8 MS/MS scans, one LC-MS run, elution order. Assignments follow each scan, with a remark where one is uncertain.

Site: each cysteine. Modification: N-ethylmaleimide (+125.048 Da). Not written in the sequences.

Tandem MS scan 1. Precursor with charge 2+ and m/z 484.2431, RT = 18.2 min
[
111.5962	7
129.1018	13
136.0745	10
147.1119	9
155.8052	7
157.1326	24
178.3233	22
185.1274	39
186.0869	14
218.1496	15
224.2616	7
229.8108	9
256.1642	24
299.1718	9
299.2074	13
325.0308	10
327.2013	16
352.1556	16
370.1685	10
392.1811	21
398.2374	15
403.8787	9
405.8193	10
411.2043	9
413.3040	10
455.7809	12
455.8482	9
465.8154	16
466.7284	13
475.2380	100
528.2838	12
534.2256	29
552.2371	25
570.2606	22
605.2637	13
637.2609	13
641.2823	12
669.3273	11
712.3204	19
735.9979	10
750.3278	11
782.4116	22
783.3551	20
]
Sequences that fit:
1. LAAAAEAQAK + an aluminium ion in place of three protons (+23.958 Da) (site open): good
Fragment ions:
prec-H2O++ 475.24
b2 185.13
y5-H2O 552.24
b3 256.16
a2 157.13
y8++ 392.18
y8 783.36
y7 712.32
b4 327.20
y2 218.15
b5 398.24
y1-H2O 129.10
a4 299.21
y6 641.28
b8 750.33
y1 147.11

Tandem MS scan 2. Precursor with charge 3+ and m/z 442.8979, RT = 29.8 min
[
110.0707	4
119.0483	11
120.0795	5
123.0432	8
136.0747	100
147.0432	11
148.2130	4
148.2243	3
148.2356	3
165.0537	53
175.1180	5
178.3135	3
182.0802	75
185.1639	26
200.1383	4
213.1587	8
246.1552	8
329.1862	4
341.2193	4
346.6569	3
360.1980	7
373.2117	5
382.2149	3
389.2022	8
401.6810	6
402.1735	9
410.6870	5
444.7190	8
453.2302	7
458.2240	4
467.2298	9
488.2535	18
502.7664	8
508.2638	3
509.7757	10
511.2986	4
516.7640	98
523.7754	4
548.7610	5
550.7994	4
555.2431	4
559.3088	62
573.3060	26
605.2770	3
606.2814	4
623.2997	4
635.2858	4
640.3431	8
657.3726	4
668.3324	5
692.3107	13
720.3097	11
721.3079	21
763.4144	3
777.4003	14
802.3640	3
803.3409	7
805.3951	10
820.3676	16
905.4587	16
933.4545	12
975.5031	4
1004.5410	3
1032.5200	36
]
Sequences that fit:
1. VIQHERPDGIY: firm
Calculated monoisotopic mass: 1325.6728 Da
Fragment ions:
imm. Y 136.07
b9++ 516.76
y1 182.08
b9 1032.52
b10++ 573.31
a2 185.16
b8++ 488.25
b2 213.16
b6-H2O++ 373.21
y9-H2O++ 548.76
imm. H 110.07
b3 341.22
b8 975.50
b6 763.41
b6++ 382.21

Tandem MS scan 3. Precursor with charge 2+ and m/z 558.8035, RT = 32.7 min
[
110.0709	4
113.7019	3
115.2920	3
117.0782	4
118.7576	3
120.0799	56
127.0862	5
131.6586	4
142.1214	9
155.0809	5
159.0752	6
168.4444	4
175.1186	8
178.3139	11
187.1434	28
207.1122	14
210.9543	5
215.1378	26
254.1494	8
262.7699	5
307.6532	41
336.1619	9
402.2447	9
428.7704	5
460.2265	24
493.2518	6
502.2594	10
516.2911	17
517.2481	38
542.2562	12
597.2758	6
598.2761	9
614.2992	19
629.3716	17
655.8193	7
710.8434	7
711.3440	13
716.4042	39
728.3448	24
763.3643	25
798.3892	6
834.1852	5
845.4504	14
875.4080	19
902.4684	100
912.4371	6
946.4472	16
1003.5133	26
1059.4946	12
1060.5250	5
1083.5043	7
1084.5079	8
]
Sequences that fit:
1. LTGESLNQVR: firm
Calculated monoisotopic mass: 1115.5935 Da
Fragment ions:
y8 902.47
y6 716.40
a2 187.14
b2 215.14
y9 1003.51
y5 629.37
y4 516.29
y7 845.45
y9++ 502.26
y3 402.24
b3-H2O 254.15
y1 175.12
y9-H2O++ 493.25

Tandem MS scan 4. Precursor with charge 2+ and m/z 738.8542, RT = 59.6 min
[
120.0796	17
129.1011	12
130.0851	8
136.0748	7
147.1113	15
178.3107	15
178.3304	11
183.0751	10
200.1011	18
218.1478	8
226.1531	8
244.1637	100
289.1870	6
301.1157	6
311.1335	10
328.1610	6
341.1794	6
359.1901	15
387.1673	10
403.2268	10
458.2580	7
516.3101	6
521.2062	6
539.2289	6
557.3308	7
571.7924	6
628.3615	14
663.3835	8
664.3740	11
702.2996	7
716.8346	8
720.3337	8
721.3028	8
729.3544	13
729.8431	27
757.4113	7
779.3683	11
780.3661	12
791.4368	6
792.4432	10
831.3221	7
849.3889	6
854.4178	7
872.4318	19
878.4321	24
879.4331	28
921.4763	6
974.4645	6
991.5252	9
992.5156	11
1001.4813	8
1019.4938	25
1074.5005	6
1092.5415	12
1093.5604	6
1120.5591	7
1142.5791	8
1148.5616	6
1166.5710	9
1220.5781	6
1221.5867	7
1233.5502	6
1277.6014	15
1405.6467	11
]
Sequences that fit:
1. AQQ[Ammonia-loss]FFDEAVVDPK: fair
Fragment ions:
y2 244.16
prec-H2O++ 729.84
y9 1019.49
y8 872.43
b2 200.10
imm. F 120.08
y1 147.11
y3 359.19
y11 1277.60
y6 628.36
y1-H2O 129.10
y12 1405.65
b3 311.13
b2-NH3 183.08
y10 1166.57
y9-H2O 1001.48
y1-NH3 130.09
y2-H2O 226.15
y8-H2O 854.42
y7 757.41
y4 458.26
y5 557.33
b7-H2O 831.32
b6-H2O 702.30
b11 1233.55
y10-H2O 1148.56
y3-H2O 341.18

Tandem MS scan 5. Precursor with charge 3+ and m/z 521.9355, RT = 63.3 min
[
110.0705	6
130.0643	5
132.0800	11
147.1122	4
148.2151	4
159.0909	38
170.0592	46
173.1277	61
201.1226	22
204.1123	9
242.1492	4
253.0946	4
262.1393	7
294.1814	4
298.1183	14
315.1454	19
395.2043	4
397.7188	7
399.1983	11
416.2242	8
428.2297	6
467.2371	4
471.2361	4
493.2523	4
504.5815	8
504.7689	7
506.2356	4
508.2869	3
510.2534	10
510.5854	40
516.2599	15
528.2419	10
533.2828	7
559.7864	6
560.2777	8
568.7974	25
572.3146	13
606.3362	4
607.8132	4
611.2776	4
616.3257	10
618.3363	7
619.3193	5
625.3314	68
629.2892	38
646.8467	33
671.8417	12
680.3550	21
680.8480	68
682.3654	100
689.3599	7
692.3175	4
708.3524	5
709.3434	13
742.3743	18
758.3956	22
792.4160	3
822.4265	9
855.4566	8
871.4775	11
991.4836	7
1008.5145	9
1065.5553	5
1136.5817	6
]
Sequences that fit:
1. WQLQH[Oxidation]ILTEHDK: good
Calculated monoisotopic mass: 1562.7841 Da
Fragment ions:
y11-NH3++ 680.85
y10++ 625.33
y5 629.29
imm. W 159.09
y11-H2O++ 680.36
b2 315.15
y6 742.37
prec-NH3+++ 516.26
b2-NH3 298.12
b5 709.34
y3 399.20
y4 528.24
y10-H2O++ 616.33
b6 822.43
y8 1008.51
y9-NH3++ 560.28
y7 855.46
y8-NH3 991.48
y2 262.14
y11++ 689.36
imm. H 110.07
b3 428.23
y9-H2O++ 559.79
LQH[Oxidation] internal 395.20
y1 147.11
b5-NH3 692.32
HD internal 253.09
QL internal 242.15
y5-H2O 611.28
LQH[Oxidation]I internal 508.29

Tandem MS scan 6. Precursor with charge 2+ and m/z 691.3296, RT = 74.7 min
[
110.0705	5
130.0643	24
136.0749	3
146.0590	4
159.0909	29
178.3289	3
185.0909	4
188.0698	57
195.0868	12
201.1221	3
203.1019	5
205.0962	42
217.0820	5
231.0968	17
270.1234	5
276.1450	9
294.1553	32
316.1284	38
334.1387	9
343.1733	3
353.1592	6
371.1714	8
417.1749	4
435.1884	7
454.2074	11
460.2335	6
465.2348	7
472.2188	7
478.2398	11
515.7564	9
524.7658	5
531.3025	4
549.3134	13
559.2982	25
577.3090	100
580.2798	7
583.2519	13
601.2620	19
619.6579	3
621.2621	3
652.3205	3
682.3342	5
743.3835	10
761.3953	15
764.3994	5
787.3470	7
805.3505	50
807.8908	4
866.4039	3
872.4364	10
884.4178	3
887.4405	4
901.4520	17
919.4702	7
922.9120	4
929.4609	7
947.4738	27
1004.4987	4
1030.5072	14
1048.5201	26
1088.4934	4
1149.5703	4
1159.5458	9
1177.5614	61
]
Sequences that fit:
1. HGVPSVPSWTEW: firm
Calculated monoisotopic mass: 1380.6463 Da
Fragment ions:
b6 577.31
b11 1177.56
y6 805.35
y1 205.10
y2-H2O 316.13
b3 294.16
imm. W 159.09
b9 947.47
b10 1048.52
b6-H2O 559.30
PSWTE internal 601.26
TE internal 231.10
b8 761.40
b10-H2O 1030.51
a6 549.31
b2 195.09
b5 478.24
b8-H2O 743.38
b11-H2O 1159.55
b3-H2O 276.15
y2 334.14
b10-H2O++ 515.76
PSW internal 371.17
b9-H2O 929.46
y3 435.19
a9 919.47
b11-H2O++ 580.28
PSWT internal 472.22
y6-H2O 787.35
b9-H2O++ 465.23
PSW-H2O internal 353.16
b5-H2O 460.23
prec-H2O++ 682.33
imm. H 110.07
b10++ 524.77
TE-CO internal 203.10
PS internal 185.09
y3-H2O 417.17
y9 1088.49
a11 1149.57
y4 621.26

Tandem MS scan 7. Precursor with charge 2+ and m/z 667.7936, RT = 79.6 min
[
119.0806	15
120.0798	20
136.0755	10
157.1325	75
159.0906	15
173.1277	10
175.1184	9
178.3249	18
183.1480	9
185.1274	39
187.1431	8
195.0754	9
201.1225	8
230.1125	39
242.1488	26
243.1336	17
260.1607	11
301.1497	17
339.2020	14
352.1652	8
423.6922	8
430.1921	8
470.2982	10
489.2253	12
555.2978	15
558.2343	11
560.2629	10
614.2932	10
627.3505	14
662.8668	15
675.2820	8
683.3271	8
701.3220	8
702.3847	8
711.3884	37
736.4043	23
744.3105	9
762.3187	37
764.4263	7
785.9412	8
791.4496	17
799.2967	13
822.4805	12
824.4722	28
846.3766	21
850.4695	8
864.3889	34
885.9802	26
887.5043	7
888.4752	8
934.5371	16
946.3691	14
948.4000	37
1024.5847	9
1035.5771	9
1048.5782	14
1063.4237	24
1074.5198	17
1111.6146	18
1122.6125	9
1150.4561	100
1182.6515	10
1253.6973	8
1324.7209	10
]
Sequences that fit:
1. ALSDWSDAHFW: firm
Calculated monoisotopic mass: 1333.5728 Da
Fragment ions:
y9 1150.46
a2 157.13
b2 185.13
y6 762.32
y7 948.40
y8 1063.42
imm. F 120.08
imm. W 159.09
y3 489.23
y4 560.26
y6-H2O 744.31
y5 675.28
y2 352.17

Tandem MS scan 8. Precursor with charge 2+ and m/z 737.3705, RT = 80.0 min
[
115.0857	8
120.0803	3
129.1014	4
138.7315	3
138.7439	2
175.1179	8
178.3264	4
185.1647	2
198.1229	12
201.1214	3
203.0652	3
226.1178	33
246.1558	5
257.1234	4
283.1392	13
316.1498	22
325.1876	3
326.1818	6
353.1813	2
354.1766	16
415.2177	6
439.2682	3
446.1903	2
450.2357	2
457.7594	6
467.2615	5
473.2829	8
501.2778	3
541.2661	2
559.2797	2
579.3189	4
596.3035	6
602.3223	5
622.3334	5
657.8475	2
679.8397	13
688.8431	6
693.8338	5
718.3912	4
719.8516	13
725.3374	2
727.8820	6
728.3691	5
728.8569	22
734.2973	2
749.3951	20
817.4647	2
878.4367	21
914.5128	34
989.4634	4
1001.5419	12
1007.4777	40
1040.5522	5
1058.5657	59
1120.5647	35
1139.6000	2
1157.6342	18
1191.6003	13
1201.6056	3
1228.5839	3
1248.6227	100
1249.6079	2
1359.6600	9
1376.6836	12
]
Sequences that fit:
1. PQGALEEFENIAR: firm
Calculated monoisotopic mass: 1472.7260 Da
Fragment ions:
y11 1248.62
y8 1007.48
y9 1120.56
b2 226.12
prec-NH3++ 728.86
y7 878.44
y6 749.40
b4 354.18
y10 1191.60
b3 283.14
y12-H2O++ 679.84
a2 198.12
y12 1376.68
y12-NH3 1359.66
y4 473.28
y1 175.12
b6 596.30
y12++ 688.84
a4 326.18
b5 467.26
y5 602.32
prec-H2O++ 728.37
y2 246.16
y8-H2O 989.46
QGA internal 257.12
b11 1228.58
a5 439.27
imm. F 120.08
b5-NH3 450.24

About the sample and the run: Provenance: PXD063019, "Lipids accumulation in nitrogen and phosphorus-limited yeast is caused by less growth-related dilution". The study covers Yarrowia lipolytica and Rhodotorula toruloides. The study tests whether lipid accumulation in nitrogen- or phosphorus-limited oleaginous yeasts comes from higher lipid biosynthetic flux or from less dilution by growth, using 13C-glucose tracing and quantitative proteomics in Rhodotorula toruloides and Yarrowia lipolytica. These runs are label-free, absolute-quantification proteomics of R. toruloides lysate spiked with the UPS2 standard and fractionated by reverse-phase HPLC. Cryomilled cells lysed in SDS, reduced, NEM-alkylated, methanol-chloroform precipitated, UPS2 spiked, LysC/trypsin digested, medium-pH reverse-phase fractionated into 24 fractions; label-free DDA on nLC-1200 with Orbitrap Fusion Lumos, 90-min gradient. For digestion, trypsin was used. Fragmentation method: HCD.